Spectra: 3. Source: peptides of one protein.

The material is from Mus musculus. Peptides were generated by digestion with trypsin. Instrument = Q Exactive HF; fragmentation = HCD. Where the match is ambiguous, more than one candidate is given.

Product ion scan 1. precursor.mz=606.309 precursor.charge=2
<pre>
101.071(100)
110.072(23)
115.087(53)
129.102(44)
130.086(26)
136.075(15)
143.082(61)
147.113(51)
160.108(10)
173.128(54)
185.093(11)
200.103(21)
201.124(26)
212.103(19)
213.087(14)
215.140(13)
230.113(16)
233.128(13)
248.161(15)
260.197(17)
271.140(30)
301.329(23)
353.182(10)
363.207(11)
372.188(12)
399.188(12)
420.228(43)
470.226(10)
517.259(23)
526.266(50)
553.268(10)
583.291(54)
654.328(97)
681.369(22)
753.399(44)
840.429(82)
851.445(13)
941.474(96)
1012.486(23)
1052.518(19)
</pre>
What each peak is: 101.071 (Imm-Q) | 654.328 (y6) | 941.474 (y9) | 840.429 (y8) | 143.082 (b2) | 583.291 (y5) | 115.087 (a2) | 147.113 (y1) | 526.266 (y10-H2O++) | 129.102 (y1-H2O) | 753.399 (y7) | 420.228 (y4) | 271.140 (b3) | 130.086 (y1-NH3) | 200.103 (int. AQ) | 212.103 (int. QT-H2O) | 1052.518 (y10-NH3) | 260.197 (y2) | 230.113 (int. QT) | 136.075 (Imm-Y) | 372.188 (b4) | 363.207 (y3)
Peptide candidates:
  AAQTSVAYGCIK: firm, 99%

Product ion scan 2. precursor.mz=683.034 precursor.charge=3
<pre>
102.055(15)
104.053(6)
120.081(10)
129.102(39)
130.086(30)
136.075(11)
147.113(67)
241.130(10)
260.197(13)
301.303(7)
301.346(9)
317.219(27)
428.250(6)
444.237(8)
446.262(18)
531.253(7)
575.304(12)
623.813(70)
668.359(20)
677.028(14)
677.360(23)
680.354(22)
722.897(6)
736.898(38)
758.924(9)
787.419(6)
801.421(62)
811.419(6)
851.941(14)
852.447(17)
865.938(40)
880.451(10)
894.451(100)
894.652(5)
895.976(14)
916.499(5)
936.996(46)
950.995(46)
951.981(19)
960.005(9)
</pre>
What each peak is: 894.451 (b16++) | 623.813 (b11++) | 147.113 (y1) | 801.421 (b14++) | 950.995 (b17++) | 865.938 (b15++) | 129.102 (y1-H2O) | 736.898 (b13++) | 130.086 (y1-NH3) | 317.219 (y3) | 677.360 (prec-NH3+++) | 680.354 (b12++) | 446.262 (y4) | 102.055 (Imm-E) | 677.028 (prec-H2O+++) | 260.197 (y2) | 575.304 (y5) | 241.130 (b2-NH3) | 758.924 (y13++) | 444.237 (b8++) | 531.253 (b5) | 104.053 (Imm-M) | 428.250 (y4-H2O) | 916.499 (y8)
Peptide candidates:
  TRSGETVRLMDLLEEGLK: firm, 99%

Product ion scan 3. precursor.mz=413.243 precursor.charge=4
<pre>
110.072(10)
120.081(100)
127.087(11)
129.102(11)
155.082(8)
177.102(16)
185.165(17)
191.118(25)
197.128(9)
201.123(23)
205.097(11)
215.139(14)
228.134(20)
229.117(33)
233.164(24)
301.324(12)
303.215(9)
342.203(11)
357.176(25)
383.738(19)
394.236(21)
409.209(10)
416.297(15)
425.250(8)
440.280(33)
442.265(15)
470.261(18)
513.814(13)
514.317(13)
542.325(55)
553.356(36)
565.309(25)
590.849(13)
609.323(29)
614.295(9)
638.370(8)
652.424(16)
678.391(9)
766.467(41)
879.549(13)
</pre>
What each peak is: 120.081 (Imm-F) | 542.325 (y9++) | 766.467 (y6) | 553.356 (y4) | 229.117 (b2) | 440.280 (y7++) | 609.323 (b12-NH3++) | 201.123 (a2) | 394.236 (y10+++) | 228.134 (int. IN) | 383.738 (y6++) | 470.261 (b5) | 177.102 (int. GF-CO) | 652.424 (y5) | 442.265 (a5) | 416.297 (y3) | 514.317 (y8++ iso1) | 879.549 (y7) | 513.814 (y8++) | 590.849 (y10++) | 205.097 (int. GF) | 342.203 (b3) | 127.087 (int. GP-CO) | 129.102 (y1-H2O) | 110.072 (Imm-H) | 303.215 (y2) | 155.082 (int. GP)
Peptide candidates:
  VEIAGPGFINVHLRK: firm, 99%

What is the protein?
Arginine--tRNA ligase, cytoplasmic (Rars1, Q9D0I9).

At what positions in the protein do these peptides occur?
VEIAGPGFINVHLRK (154-168), TRSGETVRLMDLLEEGLK (454-471), AAQTSVAYGCIK (493-504).

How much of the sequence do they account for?
The peptides include 45 of the 660 residues of the protein (7%).